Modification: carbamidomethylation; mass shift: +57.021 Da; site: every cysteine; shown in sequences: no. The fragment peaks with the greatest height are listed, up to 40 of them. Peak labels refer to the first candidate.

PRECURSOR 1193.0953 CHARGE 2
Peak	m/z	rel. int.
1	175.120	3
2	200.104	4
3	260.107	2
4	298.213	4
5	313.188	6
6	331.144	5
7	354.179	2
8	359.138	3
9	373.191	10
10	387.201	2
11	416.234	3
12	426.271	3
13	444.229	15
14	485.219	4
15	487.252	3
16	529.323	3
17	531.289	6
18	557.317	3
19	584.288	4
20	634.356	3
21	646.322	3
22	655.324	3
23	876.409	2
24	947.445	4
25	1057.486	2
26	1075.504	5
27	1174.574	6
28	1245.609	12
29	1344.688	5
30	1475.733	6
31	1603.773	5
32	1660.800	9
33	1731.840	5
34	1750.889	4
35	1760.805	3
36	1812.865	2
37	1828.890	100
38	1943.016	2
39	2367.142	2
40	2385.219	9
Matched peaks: y1 +R 175.120 | y5 531.289 | y6 +D 646.322 | y8 +TE 876.409 | y9 +A 947.445 | y10 +Q 1075.504 | y11 +V 1174.574 | y12 +A 1245.609 | y13 +V 1344.688 | y14 +M 1475.733 | y16 +GA 1603.773 | y17 +G 1660.800 | y18 +A 1731.840 | y19 +P 1828.890 | b3 +LMQ 373.191 | b4 +A 444.229 | b5 +L 557.317 | y10-18 1057.486 | a4 416.234 | int(QA) 200.104 | int(MQ) 260.107 | int(QAL) 313.188 | int(MQA) 331.144 | int(PAGGA) 354.179 | int(PAGGAM) 485.219
Best candidate: LMQALPAGGAMVAVQATEDEVAGR [confident, 99%]
Molecular formula: C100H169N29O34S2
Matched intensity: 82%
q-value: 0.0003
Observed mass: 2384.176 Da

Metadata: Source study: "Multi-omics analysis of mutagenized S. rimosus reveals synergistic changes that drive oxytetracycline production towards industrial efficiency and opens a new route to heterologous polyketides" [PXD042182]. The sample originates from Streptomyces rimosus subsp. rimosus. Experimental condition: material: cells. The protease used was trypsin. Instrument of acquisition: Q Exactive HF. Multiply charged fragments may be listed at their singly charged m/z, since the data were charge-deconvoluted.